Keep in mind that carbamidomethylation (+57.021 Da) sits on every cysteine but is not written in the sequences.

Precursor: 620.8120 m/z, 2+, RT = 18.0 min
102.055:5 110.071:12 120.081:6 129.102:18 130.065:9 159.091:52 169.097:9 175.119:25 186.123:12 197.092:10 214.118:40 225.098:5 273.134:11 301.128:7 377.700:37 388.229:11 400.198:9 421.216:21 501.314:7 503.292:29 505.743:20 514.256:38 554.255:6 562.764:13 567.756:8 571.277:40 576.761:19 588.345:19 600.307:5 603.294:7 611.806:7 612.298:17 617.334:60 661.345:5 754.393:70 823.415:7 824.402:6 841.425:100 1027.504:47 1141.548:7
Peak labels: {"175.119": "y1", "503.292": "y5", "617.334": "y6", "754.393": "y7", "377.700": "y7 2+", "841.425": "y8", "421.216": "y8 2+", "1027.504": "y9", "514.256": "y9 2+", "1141.548": "y10", "571.277": "y10 2+", "214.118": "b2", "400.198": "b3", "600.307": "y6-NH3", "823.415": "y8-H2O", "824.402": "y8-NH3", "505.743": "y9-NH3 2+", "562.764": "y10-NH3 2+", "197.092": "b2-NH3", "186.123": "a2", "611.806": "parent-H2O 2+", "612.298": "parent-NH3 2+", "225.098": "internal-SH", "273.134": "internal-NW-CO", "301.128": "internal-NW", "110.071": "Imm-H", "159.091": "Imm-W"}
Possible peptides: {"VNWSHNGSAIR": "confident"}
Formula: C53H81N19O16 | Error: -1.1 ppm | Share of listed intensity explained: 85% | Bond coverage: 7 of 10 | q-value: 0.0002 | Protein match: Myomesin-1 (MYOM1, P52179) | Species: Homo sapiens | Measured neutral mass: 1239.609 Da

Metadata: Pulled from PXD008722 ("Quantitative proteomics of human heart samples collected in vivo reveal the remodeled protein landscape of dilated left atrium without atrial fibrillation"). Material from Homo sapiens was analysed. Sample conditions: material: right atrium biopsy; clinical group: mitral valve regurgitation; fraction: 3. Proteolysis was carried out with trypsin. Fragmentation: HCD; instrument: Q Exactive.